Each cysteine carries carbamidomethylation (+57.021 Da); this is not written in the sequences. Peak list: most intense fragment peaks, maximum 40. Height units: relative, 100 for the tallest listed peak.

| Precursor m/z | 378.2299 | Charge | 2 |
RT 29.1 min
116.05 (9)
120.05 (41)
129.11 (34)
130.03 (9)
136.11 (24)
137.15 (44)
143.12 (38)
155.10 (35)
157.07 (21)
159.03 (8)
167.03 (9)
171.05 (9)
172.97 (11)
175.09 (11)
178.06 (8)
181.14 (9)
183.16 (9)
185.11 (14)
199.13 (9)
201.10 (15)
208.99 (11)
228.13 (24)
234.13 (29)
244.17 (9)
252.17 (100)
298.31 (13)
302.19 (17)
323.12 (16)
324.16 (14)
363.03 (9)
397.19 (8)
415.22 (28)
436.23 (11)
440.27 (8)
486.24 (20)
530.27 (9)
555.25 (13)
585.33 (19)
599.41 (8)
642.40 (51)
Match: LGVAYPK[Label:13C(6)15N(2)]
Assignment confidence: 99%
PTMs: a heavy SILAC label on K7 | Formula: C30[13C]6H58N6[15N]2O9 | Explained intensity: 54% | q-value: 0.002 | Protein match: UDP-N-acetylhexosamine pyrophosphorylase (UAP1, Q16222) | Organism: Homo sapiens | Neutral mass: 754.445 Da
Annotation: 136.11 immonium Y, 137.15 y1-H2O, 143.12 a2, 155.10 y1, 171.05 b2, 234.13 y2-H2O, 252.17 y2, 323.12 b4-H2O, 397.19 y3-H2O, 415.22 y3, 486.24 y4, 585.33 y5, 642.40 y6

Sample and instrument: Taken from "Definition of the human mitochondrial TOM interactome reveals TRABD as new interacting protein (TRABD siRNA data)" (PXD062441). Taxonomy: Homo sapiens. Experimental condition: strain: HEK293 Flp-In T-REx; material: whole cell lysate; medium: SILAC DMEM high glucose with 10% dialyzed FBS; time: 72 h after siRNA transfection; silac mix: TRABD siRNA versus non-targeting siRNA. Proteolysis was carried out with trypsin. Peptides were fragmented with HCD and the spectra were recorded on Orbitrap Ascend. Fragment m/z values are accurate only to about 0.5.